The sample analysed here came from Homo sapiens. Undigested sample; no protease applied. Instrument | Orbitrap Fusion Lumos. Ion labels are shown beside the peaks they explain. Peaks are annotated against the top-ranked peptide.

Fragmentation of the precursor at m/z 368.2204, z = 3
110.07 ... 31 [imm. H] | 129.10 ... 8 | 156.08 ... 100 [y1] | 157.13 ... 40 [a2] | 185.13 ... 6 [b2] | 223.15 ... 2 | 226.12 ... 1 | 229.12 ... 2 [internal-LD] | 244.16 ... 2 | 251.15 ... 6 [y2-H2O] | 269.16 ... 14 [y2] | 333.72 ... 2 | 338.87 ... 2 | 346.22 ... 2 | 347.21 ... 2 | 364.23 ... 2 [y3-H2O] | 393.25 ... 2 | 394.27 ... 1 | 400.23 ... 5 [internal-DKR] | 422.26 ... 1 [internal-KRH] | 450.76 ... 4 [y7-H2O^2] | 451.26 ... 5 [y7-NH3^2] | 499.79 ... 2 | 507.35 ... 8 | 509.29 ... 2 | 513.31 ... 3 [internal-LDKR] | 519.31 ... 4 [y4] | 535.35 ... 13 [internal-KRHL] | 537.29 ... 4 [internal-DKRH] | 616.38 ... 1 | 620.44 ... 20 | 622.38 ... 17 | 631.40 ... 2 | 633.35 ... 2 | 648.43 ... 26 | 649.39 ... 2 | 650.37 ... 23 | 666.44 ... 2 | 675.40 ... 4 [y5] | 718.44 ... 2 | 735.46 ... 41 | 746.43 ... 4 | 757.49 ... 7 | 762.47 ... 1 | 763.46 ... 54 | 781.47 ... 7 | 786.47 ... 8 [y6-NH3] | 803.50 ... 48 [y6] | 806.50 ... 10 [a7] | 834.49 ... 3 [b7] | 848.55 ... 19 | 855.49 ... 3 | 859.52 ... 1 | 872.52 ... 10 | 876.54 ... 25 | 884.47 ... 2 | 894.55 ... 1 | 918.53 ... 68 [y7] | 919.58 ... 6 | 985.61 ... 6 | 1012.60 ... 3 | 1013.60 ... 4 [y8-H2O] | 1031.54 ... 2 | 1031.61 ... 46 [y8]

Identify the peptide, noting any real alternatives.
{"ALDKRHLLH": "99%"}

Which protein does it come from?
Amyloid protein-binding protein 2 (APPBP2, Q92624), residues 72 to 80.